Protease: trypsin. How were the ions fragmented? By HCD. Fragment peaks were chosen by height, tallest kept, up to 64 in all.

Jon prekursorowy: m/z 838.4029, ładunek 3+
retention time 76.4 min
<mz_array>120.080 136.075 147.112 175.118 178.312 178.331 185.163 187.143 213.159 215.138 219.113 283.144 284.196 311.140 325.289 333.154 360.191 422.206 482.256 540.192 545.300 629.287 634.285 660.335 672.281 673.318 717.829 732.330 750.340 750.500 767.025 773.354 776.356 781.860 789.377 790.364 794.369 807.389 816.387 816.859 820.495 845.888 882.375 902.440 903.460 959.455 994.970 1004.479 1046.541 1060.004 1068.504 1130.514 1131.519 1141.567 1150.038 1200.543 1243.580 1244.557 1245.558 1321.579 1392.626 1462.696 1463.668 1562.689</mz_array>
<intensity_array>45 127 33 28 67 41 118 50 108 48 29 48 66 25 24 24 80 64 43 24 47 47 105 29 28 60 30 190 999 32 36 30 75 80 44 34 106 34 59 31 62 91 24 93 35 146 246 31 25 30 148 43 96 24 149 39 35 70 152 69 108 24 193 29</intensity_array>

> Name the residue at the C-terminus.
That is lysine (K).

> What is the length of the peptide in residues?
Residue count: 22.

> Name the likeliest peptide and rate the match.
#1 LTYFANLQQISDDVRDPDMGSK - confident

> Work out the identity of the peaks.
120.08 → Imm-F
136.08 → Imm-Y
147.11 → y1
187.14 → a2
215.14 → b2
333.15 → internal FAN
360.19 → b3-H2O
422.21 → y4
634.29 → y6
717.83 → y13 2+
767.03 → y20 3+
773.35 → y14-NH3 2+
781.86 → y14 2+
845.89 → y15 2+
902.44 → y16 2+
959.46 → y17 2+
994.97 → y18 2+
1004.48 → y9
1060.00 → y19-NH3 2+
1068.50 → y19 2+
1131.52 → b20-H2O 2+
1150.04 → y20 2+
1200.54 → y21 2+
1321.58 → y12
1562.69 → y14
Looks chimeric with: IVAFNC(nem)LEDQELR (2+), giving y1 175.12, b2 213.16, b3 284.20, y4 545.30, y5 660.34, y6 789.38, b9 1130.51, y9 1244.56